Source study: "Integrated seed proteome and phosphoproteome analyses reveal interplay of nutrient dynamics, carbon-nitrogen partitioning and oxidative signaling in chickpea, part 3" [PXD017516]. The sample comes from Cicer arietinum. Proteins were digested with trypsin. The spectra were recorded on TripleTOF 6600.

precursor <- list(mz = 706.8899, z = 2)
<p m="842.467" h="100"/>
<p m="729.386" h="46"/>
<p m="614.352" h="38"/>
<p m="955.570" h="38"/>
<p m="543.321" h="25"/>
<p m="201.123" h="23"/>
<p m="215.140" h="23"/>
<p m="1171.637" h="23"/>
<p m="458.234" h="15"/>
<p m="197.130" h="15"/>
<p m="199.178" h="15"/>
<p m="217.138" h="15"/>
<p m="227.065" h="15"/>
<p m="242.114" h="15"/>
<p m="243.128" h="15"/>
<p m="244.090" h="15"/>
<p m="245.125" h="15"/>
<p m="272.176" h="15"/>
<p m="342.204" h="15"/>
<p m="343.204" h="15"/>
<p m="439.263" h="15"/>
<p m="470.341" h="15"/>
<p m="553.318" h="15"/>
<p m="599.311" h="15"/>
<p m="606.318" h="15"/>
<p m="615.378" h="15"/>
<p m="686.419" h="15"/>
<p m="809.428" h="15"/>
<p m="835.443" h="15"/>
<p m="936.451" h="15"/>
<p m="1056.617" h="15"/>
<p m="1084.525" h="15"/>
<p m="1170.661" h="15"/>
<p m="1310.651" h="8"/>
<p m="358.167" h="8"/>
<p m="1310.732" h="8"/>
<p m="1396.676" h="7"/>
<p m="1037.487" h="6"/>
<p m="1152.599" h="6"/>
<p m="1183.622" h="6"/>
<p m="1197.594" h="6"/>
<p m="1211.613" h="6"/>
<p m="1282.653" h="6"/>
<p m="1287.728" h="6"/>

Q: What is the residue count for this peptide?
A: Number of residues: 13.

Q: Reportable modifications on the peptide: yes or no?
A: No, none to report.

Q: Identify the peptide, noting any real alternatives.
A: LENTLLDASLAPR
P(correct): 99%

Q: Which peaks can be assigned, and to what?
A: 201.123 internal-SL | 215.140 a2 | 244.090 internal-EN | 272.176 y2 | 342.204 internal-LLD | 343.204 y3 | 439.263 y4-NH3 | 543.321 y5 | 614.352 y6 | 729.386 y7 | 842.467 y8 | 955.570 y9 | 1056.617 y10 | 1170.661 y11 | 1282.653 y12-NH3

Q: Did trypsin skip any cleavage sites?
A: No missed sites.